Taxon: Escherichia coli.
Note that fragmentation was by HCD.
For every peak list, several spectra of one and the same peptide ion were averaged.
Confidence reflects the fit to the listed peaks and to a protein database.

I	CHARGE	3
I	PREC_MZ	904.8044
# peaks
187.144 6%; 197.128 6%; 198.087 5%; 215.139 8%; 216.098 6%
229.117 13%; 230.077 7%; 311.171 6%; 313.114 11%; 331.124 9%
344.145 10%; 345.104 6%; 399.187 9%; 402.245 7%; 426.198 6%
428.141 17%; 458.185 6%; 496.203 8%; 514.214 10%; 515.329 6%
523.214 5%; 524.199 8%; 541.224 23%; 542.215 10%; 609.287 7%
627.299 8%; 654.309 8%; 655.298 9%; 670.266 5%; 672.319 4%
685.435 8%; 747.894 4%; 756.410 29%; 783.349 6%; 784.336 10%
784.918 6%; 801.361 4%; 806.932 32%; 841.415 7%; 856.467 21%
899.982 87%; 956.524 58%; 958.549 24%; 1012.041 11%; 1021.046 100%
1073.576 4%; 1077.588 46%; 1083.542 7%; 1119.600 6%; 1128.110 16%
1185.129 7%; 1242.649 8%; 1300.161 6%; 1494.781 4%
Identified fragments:
m/z 402.25: y4
m/z 515.33: y5
m/z 685.44: y7
m/z 958.55: y9
m/z 1073.58: y10
m/z 756.41: y14^2
m/z 806.93: y15^2
m/z 856.47: y16^2
m/z 899.98: y17^2
m/z 956.52: y18^2
m/z 1021.05: y19^2
m/z 1077.59: y20^2
m/z 1128.11: y21^2
m/z 1185.13: y22^2
m/z 1242.65: y23^2
m/z 1300.16: y24^2
m/z 229.12: b2
m/z 344.15: b3
m/z 458.19: b4
m/z 672.32: b6
m/z 801.36: b7
m/z 1494.78: y14-NH3
m/z 747.89: y14-NH3^2
m/z 1012.04: y19-H2O^2
m/z 1119.60: y21-NH3^2
m/z 541.22: b5-H2O
m/z 654.31: b6-H2O
m/z 655.30: b6-NH3
m/z 783.35: b7-H2O
m/z 784.34: b7-NH3
m/z 187.14: internal TI-CO
m/z 197.13: internal TI-H2O
m/z 198.09: internal NT-H2O
m/z 215.14: internal TI
m/z 216.10: internal NT
m/z 230.08: internal DN
m/z 313.11: internal DNT-H2O
m/z 331.12: internal DNT
m/z 345.10: internal DDN
Possible sequences:
* LDDNTIEISVTPNRADC[Carbamidomethyl]LGIIGVAR (confident, 99%)
Modifications: carbamidomethylation on C17
Chemical formula: C114H194N34O40S
Calculated monoisotopic mass: 2711.3912 Da
Cleavages seen: 16 of 24
Protein: Phenylalanine--tRNA ligase beta subunit (pheT, P07395)
Protein positions: 153-177
Species: Escherichia coli